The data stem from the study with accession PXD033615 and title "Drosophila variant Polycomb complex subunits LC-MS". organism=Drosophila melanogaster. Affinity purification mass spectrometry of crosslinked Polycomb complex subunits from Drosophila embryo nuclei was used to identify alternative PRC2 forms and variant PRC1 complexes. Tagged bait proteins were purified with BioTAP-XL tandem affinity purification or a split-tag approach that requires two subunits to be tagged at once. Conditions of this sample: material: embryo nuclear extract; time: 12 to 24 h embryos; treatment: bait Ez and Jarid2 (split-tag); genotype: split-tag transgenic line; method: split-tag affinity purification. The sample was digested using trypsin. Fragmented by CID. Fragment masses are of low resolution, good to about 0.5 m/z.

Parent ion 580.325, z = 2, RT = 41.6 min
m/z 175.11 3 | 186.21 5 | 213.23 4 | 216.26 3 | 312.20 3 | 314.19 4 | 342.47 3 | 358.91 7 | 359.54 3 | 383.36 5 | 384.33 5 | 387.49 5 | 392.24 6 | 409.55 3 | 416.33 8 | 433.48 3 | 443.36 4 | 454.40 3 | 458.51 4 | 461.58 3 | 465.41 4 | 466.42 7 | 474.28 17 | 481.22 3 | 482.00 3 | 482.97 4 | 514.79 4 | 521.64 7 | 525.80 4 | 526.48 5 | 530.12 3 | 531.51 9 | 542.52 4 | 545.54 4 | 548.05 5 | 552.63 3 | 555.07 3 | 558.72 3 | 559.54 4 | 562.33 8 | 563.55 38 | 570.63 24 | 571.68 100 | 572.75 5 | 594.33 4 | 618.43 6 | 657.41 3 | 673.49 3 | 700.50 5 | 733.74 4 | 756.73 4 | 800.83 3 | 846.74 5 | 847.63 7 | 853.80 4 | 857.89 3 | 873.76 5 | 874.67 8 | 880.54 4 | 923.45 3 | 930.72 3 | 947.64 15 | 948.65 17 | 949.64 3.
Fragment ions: 175.11 = y1, 387.49 = y3, 474.28 = y4, 531.51 = y5, 618.43 = y6, 947.64 = y9, 213.23 = b2, 314.19 = b3, 542.52 = b5, 571.68 = precursor-H2O^2+
Assignment: VLTNNSGSVLR - 98%
Theoretical neutral mass: 1158.6357 Da | Cleavages seen: 7 of 10 | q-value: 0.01 | Source protein: Jumonji, AT rich interactive domain protein 2 (Jarid2, Q9VT00) | Position in protein: 2043-2053 | Taxon: Drosophila melanogaster | Residues the ladder does not order: V1-L2, V9-L10